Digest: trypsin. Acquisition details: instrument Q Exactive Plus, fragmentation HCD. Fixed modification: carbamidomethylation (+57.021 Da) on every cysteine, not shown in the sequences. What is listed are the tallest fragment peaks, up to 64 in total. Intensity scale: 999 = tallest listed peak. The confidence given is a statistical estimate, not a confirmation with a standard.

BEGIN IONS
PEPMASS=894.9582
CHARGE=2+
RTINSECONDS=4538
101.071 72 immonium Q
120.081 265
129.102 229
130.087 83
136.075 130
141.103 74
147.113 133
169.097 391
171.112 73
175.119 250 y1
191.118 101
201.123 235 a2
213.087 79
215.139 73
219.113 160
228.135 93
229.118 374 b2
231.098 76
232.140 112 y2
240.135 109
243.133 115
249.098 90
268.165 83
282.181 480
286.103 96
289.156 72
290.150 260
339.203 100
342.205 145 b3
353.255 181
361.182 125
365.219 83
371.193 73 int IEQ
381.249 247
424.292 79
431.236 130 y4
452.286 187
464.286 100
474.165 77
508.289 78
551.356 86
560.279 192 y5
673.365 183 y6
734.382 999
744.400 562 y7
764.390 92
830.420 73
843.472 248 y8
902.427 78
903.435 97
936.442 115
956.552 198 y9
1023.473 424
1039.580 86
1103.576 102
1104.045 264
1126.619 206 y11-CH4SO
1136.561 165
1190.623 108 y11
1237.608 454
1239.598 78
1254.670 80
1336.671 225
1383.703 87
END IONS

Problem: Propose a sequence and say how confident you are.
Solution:
  DLIEQSM[Oxidation]LVALEQAGR [99%]
Likely co-fragmented peptide: VAPALVTLSSDPEFSVR, charge 2, m/z 894.49; its peaks: b2 171.112, b3 268.165, b4 339.203, b5 452.286, y4 508.289, b6 551.356, y6 734.382, y8 936.442, y9 1023.473, y10 1136.561, y11 1237.608, y12 1336.671